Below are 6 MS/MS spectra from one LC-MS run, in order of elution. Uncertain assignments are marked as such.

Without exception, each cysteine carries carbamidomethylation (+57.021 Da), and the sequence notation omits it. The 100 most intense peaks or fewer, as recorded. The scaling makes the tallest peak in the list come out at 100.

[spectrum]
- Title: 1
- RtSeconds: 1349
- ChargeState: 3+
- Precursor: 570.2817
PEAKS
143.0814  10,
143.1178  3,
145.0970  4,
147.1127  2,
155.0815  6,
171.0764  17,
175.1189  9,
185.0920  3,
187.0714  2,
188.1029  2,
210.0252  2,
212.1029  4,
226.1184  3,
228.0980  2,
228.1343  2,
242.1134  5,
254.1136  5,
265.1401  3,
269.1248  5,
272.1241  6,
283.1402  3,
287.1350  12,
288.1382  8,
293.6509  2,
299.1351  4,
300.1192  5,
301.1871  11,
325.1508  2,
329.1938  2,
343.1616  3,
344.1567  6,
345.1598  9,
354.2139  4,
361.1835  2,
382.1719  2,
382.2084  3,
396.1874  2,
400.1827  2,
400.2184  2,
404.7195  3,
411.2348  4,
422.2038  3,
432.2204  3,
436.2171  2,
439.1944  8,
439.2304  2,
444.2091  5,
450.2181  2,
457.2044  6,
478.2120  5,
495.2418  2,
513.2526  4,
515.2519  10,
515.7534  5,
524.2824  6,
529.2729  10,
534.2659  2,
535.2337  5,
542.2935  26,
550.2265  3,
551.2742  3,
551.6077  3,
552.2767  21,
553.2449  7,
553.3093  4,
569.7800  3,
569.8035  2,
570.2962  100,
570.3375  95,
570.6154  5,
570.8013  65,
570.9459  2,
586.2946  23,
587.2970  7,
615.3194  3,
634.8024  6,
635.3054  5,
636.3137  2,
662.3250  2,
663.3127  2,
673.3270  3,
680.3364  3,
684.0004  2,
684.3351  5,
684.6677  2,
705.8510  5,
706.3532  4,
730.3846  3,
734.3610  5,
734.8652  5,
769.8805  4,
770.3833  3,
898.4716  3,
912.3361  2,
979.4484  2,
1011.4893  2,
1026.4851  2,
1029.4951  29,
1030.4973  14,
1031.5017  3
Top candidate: unidentified
Measured neutral mass: 1707.823 Da

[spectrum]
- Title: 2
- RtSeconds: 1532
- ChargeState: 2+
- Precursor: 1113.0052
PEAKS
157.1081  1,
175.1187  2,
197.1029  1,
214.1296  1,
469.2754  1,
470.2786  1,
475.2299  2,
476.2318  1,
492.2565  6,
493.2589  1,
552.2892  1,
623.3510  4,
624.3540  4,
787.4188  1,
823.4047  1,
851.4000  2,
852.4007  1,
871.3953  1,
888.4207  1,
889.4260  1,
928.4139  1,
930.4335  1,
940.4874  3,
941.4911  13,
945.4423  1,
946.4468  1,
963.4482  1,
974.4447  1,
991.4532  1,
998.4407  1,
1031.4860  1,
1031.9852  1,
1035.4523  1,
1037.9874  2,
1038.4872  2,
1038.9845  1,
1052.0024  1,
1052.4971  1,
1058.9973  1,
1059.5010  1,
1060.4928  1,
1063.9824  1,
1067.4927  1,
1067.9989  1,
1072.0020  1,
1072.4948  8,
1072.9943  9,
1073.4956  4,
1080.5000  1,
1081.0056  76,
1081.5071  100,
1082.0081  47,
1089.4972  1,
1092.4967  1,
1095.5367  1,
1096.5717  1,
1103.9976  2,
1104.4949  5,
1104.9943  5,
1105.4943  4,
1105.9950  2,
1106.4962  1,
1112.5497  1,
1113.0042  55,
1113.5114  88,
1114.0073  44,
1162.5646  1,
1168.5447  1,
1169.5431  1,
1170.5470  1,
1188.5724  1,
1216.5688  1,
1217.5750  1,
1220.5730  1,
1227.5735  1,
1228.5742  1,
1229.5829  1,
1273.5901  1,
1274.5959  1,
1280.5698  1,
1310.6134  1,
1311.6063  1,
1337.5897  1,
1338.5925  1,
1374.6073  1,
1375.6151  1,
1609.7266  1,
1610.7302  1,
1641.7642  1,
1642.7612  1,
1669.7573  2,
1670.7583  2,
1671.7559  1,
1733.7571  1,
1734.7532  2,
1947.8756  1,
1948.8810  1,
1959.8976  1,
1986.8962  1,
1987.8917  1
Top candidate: RGPP[Oxidation]GAP[Oxidation]GEM[Oxidation]GPQGPP[Oxidation]GEP[Oxidation]GFR, unlikely
Measured neutral mass: 2223.996 Da
What each peak is:
y1	175.1187
y4	492.2565
y8	888.4207
y9	945.4423
y11	1170.5470
y12	1227.5735
y13	1374.6073
b2	214.1296
b6	552.2892
b9	851.4000
b10	998.4407
b13	1280.5698
b14	1337.5897
b18	1733.7571
y1-H2O	157.1081
y4-NH3	475.2299
y8-NH3	871.3953
y9-NH3	928.4139
y13-CH4SO	1310.6134
y16-CH4SO	1609.7266
y20-CH4SO	1947.8756
b2-NH3	197.1029
b11-CH4SO	991.4532
b13-CH4SO	1216.5688
b14-CH4SO	1273.5901
b18-CH4SO	1669.7573
b21-CH4SO	1986.8962
a9	823.4047
parent-CH4SO++	1081.0056
parent-H2O++	1103.9976
parent-NH3++	1104.4949
parent++	1113.0042
y4-NH3 isotope	476.2318
y4 isotope	493.2589
b9 isotope	852.4007
y8 isotope	889.4260
y9 isotope	946.4468
parent-CH4SO++ isotope	1081.5071
parent-CH4SO++ 2nd isotope	1082.0081
parent-NH3++ isotope	1104.9943
parent-NH3++ 2nd isotope	1105.4943
parent-NH3++ 3rd isotope	1105.9950
parent++ isotope	1113.5114
parent++ 2nd isotope	1114.0073
b13-CH4SO isotope	1217.5750
y12 isotope	1228.5742
y12 2nd isotope	1229.5829
b14-CH4SO isotope	1274.5959
y13-CH4SO isotope	1311.6063
b14 isotope	1338.5925
y13 isotope	1375.6151
y16-CH4SO isotope	1610.7302
b18-CH4SO isotope	1670.7583
b18-CH4SO 2nd isotope	1671.7559
b18 isotope	1734.7532
y20-CH4SO isotope	1948.8810
b21-CH4SO isotope	1987.8917

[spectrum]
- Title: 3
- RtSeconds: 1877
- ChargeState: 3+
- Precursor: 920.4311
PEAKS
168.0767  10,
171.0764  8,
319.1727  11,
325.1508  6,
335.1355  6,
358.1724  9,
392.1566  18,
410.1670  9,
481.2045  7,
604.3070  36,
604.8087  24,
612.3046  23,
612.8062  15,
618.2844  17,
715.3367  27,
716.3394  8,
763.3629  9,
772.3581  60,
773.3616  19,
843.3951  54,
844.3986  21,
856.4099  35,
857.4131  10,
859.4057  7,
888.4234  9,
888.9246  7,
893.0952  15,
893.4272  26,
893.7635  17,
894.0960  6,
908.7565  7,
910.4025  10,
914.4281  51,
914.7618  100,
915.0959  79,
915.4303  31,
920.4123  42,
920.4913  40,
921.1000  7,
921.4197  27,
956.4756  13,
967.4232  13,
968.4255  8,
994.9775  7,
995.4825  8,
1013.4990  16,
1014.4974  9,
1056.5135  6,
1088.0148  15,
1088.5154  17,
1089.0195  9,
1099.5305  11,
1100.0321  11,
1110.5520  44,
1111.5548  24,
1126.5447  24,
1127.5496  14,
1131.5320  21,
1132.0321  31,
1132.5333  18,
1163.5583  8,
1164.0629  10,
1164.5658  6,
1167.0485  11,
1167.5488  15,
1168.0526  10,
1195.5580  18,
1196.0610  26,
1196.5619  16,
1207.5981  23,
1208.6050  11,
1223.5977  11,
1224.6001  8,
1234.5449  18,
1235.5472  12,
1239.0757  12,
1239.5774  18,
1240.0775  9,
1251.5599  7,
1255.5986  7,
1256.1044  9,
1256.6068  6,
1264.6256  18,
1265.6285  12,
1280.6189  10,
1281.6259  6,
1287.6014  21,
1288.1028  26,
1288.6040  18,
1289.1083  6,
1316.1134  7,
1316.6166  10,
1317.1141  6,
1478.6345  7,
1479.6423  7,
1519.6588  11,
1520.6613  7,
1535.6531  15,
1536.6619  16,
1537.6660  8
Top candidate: QGPSGASGERGPP[Oxidation]GPM[Oxidation]GPPGLAGPP[Oxidation]GESGR, possible; QGPSGASGERGPP[Oxidation]GP[Oxidation]MGPPGLAGPP[Oxidation]GESGR, unlikely; QGPSGASGERGPP[Oxidation]GPMGP[Oxidation]PGLAGPP[Oxidation]GESGR, unlikely
Measured neutral mass: 2758.271 Da
What each peak is for the first candidate:
y3	319.1727
y6	618.2844
y7	715.3367
y7++	358.1724
y8	772.3581
y9	843.3951
y10	956.4756
y11	1013.4990
y12	1110.5520
y13	1207.5981
y13++	604.3070
y14	1264.6256
y19++	888.4234
y21++	994.9775
y23++	1088.0148
y24++	1131.5320
y25++	1167.0485
y26++	1195.5580
y27++	1239.0757
y28++	1287.6014
y29++	1316.1134
b14	1251.5599
y24-CH4SO++	1099.5305
y26-CH4SO++	1163.5583
y28-CH4SO++	1255.5986
b2-H2O	168.0767
b5-NH3	410.1670
b6-NH3	481.2045
b10-NH3	910.4025
b11-NH3	967.4232
b14-NH3	1234.5449
b16-NH3	1478.6345
b17-NH3	1535.6531
parent-H2O+++	914.4281
parent-NH3+++	914.7618
int(P[Oxidation]G)	171.0764
int(GPP[Oxidation]G)	325.1508
y13++ isotope	604.8087
y7 isotope	716.3394
y8 isotope	773.3616
y9 isotope	844.3986
y19++ isotope	888.9246
parent-NH3+++ isotope	915.0959
parent-NH3+++ 2nd isotope	915.4303
b11-NH3 isotope	968.4255
y21++ isotope	995.4825
y11 isotope	1014.4974
y23++ isotope	1088.5154
y23++ 2nd isotope	1089.0195
y24-CH4SO++ isotope	1100.0321
y12 isotope	1111.5548
y24++ isotope	1132.0321
y24++ 2nd isotope	1132.5333
y26-CH4SO++ isotope	1164.0629
y26-CH4SO++ 2nd isotope	1164.5658
y25++ isotope	1167.5488
y25++ 2nd isotope	1168.0526
y26++ isotope	1196.0610
y26++ 2nd isotope	1196.5619
y13 isotope	1208.6050
b14-NH3 isotope	1235.5472
y27++ isotope	1239.5774
y27++ 2nd isotope	1240.0775
y28-CH4SO++ isotope	1256.1044
y28-CH4SO++ 2nd isotope	1256.6068
y14 isotope	1265.6285
y28++ isotope	1288.1028
y28++ 2nd isotope	1288.6040
y28++ 3rd isotope	1289.1083
y29++ isotope	1316.6166
y29++ 2nd isotope	1317.1141
b16-NH3 isotope	1479.6423
b17-NH3 isotope	1536.6619
b17-NH3 2nd isotope	1537.6660

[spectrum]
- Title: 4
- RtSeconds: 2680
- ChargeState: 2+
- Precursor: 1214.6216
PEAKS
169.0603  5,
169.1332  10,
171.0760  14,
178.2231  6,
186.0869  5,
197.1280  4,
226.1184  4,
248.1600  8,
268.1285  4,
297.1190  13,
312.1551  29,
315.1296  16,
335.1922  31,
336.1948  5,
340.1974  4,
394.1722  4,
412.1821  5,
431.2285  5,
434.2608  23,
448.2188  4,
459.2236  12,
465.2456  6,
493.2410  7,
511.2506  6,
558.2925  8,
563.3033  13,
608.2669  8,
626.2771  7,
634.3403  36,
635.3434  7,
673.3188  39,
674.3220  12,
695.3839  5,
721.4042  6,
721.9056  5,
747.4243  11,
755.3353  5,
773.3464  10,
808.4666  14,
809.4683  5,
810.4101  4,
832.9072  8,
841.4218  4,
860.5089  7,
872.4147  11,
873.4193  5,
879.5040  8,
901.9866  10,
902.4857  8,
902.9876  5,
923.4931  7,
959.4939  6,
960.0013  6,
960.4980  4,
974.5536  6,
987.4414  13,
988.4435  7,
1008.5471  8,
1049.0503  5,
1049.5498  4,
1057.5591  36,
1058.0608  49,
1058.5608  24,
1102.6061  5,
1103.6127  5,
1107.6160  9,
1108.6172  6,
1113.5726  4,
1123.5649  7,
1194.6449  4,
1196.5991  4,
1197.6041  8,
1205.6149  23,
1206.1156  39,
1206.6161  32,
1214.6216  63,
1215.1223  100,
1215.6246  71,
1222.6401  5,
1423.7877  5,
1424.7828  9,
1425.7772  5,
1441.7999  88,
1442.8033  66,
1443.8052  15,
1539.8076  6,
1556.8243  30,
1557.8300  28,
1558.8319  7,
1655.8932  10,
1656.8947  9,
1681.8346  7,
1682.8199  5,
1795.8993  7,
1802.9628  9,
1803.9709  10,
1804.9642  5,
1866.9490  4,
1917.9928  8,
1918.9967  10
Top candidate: EGQPVDFVDPNKQNLIAEVSTK, confident
Mods: none | Organism: Homo sapiens | Measured neutral mass: 2427.229 Da | Peptide ends: one end was not made by the enzyme | Stretches of unproven order: E1-Q3, P10-K12, T21-K22
What each peak is:
y2	248.1600
y3	335.1922
y4	434.2608
y5	563.3033
y6	634.3403
y7	747.4243
y8	860.5089
y9	974.5536
y10	1102.6061
y13	1441.7999
y13++	721.4042
y14	1556.8243
y15	1655.8932
y16	1802.9628
y16++	901.9866
y17	1917.9928
y17++	959.4939
y19++	1057.5591
b3	315.1296
b4	412.1821
b5	511.2506
b6	626.2771
b7	773.3464
b8	872.4147
b9	987.4414
y13-H2O	1423.7877
y13-NH3	1424.7828
y14-NH3	1539.8076
y19-NH3++	1049.0503
b2-H2O	169.0603
b3-H2O	297.1190
b4-H2O	394.1722
b5-H2O	493.2410
b6-H2O	608.2669
b7-H2O	755.3353
parent-H2O++	1205.6149
parent-NH3++	1206.1156
parent++	1214.6216
int(PV-CO)	169.1332
int(GQ)	186.0869
int(PV)	197.1280
int(QP)	226.1184
int(PVD)	312.1551
int(PNK)	340.1974
int(PVDF)	459.2236
int(PVDFV)	558.2925
int(PVDFVD)	673.3188
int(PNKQNL)	695.3839
y3 isotope	336.1948
y6 isotope	635.3434
int(PVDFVD) isotope	674.3220
y13++ isotope	721.9056
b8 isotope	873.4193
y16++ isotope	902.4857
y16++ 2nd isotope	902.9876
y17++ isotope	960.0013
y17++ 2nd isotope	960.4980
b9 isotope	988.4435
y19-NH3++ isotope	1049.5498
y19++ isotope	1058.0608
y19++ 2nd isotope	1058.5608
y10 isotope	1103.6127
parent-NH3++ isotope	1206.6161
parent++ isotope	1215.1223
parent++ 2nd isotope	1215.6246
y13-NH3 isotope	1425.7772
y13 isotope	1442.8033
y13 2nd isotope	1443.8052
y14 isotope	1557.8300
y14 2nd isotope	1558.8319
y15 isotope	1656.8947
y16 isotope	1803.9709
y16 2nd isotope	1804.9642
y17 isotope	1918.9967

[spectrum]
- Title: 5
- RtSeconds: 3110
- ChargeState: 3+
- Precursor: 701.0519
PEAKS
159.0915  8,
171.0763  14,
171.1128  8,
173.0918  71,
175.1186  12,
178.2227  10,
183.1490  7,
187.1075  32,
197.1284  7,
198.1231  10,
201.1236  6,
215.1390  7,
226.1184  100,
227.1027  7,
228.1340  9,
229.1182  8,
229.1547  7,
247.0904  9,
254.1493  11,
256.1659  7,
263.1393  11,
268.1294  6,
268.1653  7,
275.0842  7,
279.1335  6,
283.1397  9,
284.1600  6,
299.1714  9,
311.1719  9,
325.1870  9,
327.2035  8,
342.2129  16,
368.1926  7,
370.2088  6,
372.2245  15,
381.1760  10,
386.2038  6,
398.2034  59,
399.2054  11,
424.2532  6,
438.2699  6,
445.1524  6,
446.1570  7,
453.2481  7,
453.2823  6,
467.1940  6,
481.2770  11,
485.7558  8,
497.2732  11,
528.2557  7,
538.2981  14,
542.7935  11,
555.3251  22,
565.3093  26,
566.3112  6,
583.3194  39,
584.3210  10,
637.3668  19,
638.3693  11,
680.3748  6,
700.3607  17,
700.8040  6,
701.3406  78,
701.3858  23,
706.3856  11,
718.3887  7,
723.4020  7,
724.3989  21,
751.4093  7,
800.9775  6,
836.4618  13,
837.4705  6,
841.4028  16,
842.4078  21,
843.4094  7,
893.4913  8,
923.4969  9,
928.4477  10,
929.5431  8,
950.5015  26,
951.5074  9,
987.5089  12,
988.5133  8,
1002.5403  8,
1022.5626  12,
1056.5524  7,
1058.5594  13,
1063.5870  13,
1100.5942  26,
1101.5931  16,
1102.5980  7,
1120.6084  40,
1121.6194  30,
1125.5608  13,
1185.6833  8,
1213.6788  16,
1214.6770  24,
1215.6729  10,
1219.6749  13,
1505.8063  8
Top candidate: AGAGLGGVPGVGGLGVSAGAVVPQPG, confident
Mods: none | Organism: Homo sapiens | Measured neutral mass: 2100.134 Da | Peptide ends: one end was not made by the enzyme | Stretches of unproven order: A1-L5, G6-V8, G10-V11, S17-A18, G19-A20, P23-Q24, P25-G26
What each peak is:
y2	173.0918
y4	398.2034
y5	497.2732
y8	724.3989
b5	370.2088
b8	583.3194
b9	680.3748
b11	836.4618
b12	893.4913
b13	950.5015
b14	1063.5870
b15	1120.6084
b16	1219.6749
b20	1505.8063
y3-H2O	283.1397
y4-NH3	381.1760
b8-H2O	565.3093
a5	342.2129
a8	555.3251
int(GLG)	228.1340
int(GVP)	254.1493
int(GAGL)	299.1714
int(GGVP)	311.1719
int(VPQ)	325.1870
int(LGGV)	327.2035
int(PGVGG)	368.1926
int(VVPQ)	424.2532
int(PGVGGL)	481.2770
y4 isotope	399.2054
b8-H2O isotope	566.3112
b8 isotope	584.3210
b11 isotope	837.4705
b13 isotope	951.5074
b15 isotope	1121.6194

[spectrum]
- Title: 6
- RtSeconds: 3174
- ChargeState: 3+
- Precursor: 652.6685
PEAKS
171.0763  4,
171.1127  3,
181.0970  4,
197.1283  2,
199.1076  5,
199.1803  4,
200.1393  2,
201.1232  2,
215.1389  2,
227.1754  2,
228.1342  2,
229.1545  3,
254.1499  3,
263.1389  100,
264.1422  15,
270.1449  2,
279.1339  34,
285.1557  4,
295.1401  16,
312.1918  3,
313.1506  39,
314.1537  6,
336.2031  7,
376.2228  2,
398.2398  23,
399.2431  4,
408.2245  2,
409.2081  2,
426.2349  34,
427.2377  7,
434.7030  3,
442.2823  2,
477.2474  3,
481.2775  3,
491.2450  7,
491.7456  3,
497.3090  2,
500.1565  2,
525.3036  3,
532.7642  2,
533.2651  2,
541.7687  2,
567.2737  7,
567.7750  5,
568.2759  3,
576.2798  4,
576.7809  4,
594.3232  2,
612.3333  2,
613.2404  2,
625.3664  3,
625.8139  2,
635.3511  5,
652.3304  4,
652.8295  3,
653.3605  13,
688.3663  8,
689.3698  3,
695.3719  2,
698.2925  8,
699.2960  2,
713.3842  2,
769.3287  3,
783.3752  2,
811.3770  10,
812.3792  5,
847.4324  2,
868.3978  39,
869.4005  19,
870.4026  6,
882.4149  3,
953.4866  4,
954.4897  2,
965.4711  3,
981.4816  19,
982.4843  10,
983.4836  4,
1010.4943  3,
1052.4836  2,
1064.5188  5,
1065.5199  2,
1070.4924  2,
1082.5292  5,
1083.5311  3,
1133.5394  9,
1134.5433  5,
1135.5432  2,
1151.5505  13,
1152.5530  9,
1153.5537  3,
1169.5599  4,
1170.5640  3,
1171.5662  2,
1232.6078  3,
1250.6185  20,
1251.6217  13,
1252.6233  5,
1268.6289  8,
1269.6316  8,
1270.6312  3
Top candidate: VVHCSDLGLTSVPTNIPF, confident
Mods: only the fixed ones | Organism: Homo sapiens | Measured neutral mass: 1954.984 Da | Peptide ends: one end was not made by the enzyme | Stretches of unproven order: V1-H3, C4-D6, P13-N15, P17-F18
What each peak is:
y2	263.1389
y3	376.2228
y6	688.3663
b3	336.2031
b6	698.2925
b7	811.3770
b8	868.3978
b8++	434.7030
b9	981.4816
b9++	491.2450
b10	1082.5292
b10++	541.7687
b11	1169.5599
b12	1268.6289
b16++	847.4324
b10-H2O	1064.5188
b10-H2O++	532.7642
b11-H2O	1151.5505
b11-H2O++	576.2798
b12-H2O	1250.6185
b12-H2O++	625.8139
a9	953.4866
int(LG)	171.1127
int(PT-H2O)	181.0970
int(VP)	197.1283
int(PT)	199.1076
int(NI-CO)	200.1393
int(LT)	215.1389
int(NI)	228.1342
int(PTN-H2O)	295.1401
int(PTN)	313.1506
int(PTNI)	426.2349
int(HCSD)	500.1565
y2 isotope	264.1422
int(PTN) isotope	314.1537
int(PTNI) isotope	427.2377
b9++ isotope	491.7456
b10-H2O++ isotope	533.2651
b11-H2O++ isotope	576.7809
y6 isotope	689.3698
b6 isotope	699.2960
b7 isotope	812.3792
b8 isotope	869.4005
b8 2nd isotope	870.4026
a9 isotope	954.4897
b9 isotope	982.4843
b9 2nd isotope	983.4836
b10-H2O isotope	1065.5199
b10 isotope	1083.5311
b11-H2O isotope	1152.5530
b11-H2O 2nd isotope	1153.5537
b11 isotope	1170.5640
b11 2nd isotope	1171.5662
b12-H2O isotope	1251.6217
b12-H2O 2nd isotope	1252.6233
b12 isotope	1269.6316
b12 2nd isotope	1270.6312

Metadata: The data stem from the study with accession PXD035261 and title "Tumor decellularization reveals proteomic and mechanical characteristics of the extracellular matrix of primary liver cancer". Sampled organism(s): Homo sapiens. Enzyme: trypsin. MS/MS on Orbitrap Fusion Lumos, fragmentation by HCD.